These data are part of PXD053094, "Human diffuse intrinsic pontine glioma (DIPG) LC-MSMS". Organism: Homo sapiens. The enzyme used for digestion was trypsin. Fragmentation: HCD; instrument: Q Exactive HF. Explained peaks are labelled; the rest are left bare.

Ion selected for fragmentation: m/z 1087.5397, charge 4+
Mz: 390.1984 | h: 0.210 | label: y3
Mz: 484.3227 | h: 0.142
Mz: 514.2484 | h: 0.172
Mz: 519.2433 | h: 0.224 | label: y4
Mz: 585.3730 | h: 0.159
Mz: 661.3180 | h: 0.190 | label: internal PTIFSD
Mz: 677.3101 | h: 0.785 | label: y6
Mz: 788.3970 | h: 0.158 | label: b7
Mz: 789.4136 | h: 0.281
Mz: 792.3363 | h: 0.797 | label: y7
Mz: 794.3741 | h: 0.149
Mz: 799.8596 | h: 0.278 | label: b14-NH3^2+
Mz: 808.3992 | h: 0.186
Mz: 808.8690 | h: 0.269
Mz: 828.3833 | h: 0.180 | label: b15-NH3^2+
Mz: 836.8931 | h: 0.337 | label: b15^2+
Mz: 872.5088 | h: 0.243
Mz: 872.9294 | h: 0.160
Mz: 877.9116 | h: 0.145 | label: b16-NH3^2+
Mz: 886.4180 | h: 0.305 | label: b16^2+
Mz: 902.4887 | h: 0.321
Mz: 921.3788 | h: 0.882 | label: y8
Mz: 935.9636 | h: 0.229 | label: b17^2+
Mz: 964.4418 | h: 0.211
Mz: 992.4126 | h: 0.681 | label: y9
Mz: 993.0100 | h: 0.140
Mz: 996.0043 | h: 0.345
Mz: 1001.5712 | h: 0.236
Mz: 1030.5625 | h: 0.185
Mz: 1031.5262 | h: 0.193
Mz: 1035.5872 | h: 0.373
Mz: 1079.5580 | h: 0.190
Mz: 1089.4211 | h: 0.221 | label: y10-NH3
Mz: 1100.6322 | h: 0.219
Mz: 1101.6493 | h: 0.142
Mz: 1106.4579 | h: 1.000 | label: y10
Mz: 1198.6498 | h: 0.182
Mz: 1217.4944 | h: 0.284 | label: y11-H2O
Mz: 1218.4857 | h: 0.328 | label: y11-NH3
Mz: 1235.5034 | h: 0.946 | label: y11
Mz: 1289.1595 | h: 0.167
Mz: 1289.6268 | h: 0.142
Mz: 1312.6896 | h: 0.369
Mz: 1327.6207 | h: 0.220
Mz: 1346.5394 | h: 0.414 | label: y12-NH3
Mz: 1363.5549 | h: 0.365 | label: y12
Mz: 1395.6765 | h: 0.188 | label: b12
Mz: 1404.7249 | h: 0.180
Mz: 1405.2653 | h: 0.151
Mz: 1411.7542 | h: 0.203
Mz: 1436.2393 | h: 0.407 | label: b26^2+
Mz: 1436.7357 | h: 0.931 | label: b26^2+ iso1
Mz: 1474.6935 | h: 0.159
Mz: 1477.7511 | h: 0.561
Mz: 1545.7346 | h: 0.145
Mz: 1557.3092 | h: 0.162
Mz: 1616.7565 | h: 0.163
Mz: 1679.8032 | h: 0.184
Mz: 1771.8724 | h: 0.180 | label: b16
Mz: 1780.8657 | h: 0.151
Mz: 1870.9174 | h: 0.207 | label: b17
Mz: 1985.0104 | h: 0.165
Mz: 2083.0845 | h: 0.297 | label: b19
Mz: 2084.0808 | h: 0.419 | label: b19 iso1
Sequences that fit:
1. ISM(ox)VNNIIHNNEGYGVVLVKPTIFSDLQENAEDGTEENK - 90%
Modifications: oxidation on M3; Chemical formula: C187H296N50O67S; Theoretical neutral mass: 4346.1013 Da; Intensity explained: 60%; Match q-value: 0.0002; From protein: SHC SH2 domain-binding protein 1 (SHCBP1, Q8NEM2); Protein positions: 529-567; Taxon: Homo sapiens; Residues whose order the peaks leave open: I1-I7, I8-E12, G13-G15, L18-V19, K20-D26, G34-T35, E37-K39